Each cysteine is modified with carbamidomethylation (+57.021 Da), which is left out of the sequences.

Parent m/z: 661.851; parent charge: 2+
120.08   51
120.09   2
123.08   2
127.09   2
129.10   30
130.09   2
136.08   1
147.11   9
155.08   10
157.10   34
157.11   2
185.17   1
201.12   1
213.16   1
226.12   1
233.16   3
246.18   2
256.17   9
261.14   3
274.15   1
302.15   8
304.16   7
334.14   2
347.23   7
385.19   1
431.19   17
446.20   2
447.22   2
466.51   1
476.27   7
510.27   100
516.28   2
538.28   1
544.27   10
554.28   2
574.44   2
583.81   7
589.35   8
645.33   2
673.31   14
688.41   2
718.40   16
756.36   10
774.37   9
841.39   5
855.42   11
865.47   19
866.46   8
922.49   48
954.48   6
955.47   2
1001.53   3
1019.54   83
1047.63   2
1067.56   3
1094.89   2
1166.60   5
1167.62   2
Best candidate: [Carbamyl]-LFPGFEIETVK - 0.99
Modifications: carbamylation on the N-terminus
Molecular formula: C63H95N13O18
Calculated monoisotopic mass: 1321.6918 Da
Matched intensity: 83%
From protein: Asparagine synthetase [glutamine-hydrolyzing] (ASNS, P08243)
Position in protein: 222-232
Residues whose order the peaks leave open: none
Assignments:
147.11	y(1)
246.18	y(2)
347.23	y(3)
476.27	y(4)
589.35	y(5)
718.40	y(6)
865.47	y(7)
922.49	y(8)
1019.54	y(9)
510.27	y(9) 2+
1166.60	y(10)
583.81	y(10) 2+
157.10	b(1)
304.16	b(2)
130.09	y(1)-NH3
1001.53	y(9)-H2O
129.10	a(1)
127.09	internal PG-CO
155.08	internal PG
201.12	internal TV
302.15	internal FPG
334.14	internal GFE
431.19	internal PGFE
447.22	internal GFEI
544.27	internal PGFEI
673.31	internal PGFEIE
120.08	immonium F

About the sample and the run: The sample analysed here came from Homo sapiens. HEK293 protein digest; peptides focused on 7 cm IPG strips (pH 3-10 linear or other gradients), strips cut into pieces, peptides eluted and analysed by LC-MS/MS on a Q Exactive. Conditions of this sample: run type: fraction series; strain: HEK293; material: cells; fraction: 03. Peptides were produced with trypsin as the protease. Ion dissociation was performed by HCD.